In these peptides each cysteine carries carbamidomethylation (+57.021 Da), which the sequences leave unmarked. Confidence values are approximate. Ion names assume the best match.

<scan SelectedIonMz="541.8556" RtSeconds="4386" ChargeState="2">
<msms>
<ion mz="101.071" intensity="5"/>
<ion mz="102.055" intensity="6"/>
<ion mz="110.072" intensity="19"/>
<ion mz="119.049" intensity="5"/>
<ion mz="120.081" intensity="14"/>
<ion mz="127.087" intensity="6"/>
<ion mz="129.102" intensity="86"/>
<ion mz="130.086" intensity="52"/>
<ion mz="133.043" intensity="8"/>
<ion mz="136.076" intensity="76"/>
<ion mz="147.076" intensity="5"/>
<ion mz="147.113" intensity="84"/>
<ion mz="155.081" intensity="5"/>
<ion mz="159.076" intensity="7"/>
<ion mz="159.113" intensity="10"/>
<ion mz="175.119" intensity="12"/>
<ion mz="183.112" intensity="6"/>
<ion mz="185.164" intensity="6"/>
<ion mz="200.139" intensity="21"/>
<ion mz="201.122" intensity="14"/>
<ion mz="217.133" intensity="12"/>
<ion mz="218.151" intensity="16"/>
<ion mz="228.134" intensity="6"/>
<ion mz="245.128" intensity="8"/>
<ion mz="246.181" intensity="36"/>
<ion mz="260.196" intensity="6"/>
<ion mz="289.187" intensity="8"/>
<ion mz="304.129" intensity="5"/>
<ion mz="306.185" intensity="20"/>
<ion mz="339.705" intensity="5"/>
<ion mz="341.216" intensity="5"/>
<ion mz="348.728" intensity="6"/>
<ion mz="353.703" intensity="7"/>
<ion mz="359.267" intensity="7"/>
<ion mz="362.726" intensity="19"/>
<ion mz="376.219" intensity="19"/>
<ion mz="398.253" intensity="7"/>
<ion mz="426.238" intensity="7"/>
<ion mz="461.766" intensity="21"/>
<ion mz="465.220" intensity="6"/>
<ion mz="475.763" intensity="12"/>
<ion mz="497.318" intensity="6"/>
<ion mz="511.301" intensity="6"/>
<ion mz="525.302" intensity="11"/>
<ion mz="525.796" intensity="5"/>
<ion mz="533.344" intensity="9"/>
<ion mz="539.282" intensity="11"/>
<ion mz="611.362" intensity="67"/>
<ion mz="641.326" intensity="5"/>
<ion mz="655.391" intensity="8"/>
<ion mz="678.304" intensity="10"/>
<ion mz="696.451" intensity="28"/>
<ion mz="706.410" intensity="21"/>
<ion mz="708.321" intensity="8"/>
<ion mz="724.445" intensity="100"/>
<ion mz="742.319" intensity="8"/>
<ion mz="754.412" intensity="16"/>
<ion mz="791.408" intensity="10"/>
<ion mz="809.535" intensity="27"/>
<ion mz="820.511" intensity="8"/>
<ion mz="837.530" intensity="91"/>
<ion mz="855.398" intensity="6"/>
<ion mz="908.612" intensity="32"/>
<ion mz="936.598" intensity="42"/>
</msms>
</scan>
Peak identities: 147.113 = y1, 246.181 = y2, 359.267 = y3, 398.253 = b3, 497.318 = b4, 611.362 = b5, 306.185 = b5++, 724.445 = b6, 362.726 = b6++, 837.530 = b7, 936.598 = b8, 129.102 = y1-H2O, 130.086 = y1-NH3, 820.511 = b7-NH3, 696.451 = a6, 809.535 = a7, 533.344 = parent-NH3++, 200.139 = QV-CO internal, 228.134 = QV internal, 341.216 = LQV internal, 101.071 = immonium Q
Plausible peptides:
1) RLQVNILVK	99%
Monoisotopic mass: 1081.6972 Da | Share of listed intensity explained: 60% | Backbone bonds with an ion: 6 of 8 | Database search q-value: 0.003 | Protein match: Platelet glycoprotein 4 (Cd36, Q08857) | Location: 386-394 | Taxon: Mus musculus | Residues the ladder does not order: R1-Q3

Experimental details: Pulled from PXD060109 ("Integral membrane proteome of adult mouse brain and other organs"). Source species: Mus musculus. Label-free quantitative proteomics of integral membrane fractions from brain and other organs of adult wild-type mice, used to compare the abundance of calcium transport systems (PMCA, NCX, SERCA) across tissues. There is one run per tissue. Sample details: genotype: wild type; material: kidney; extract: integral membrane fraction (carbonate-extracted); time: adult. The digesting enzyme was trypsin.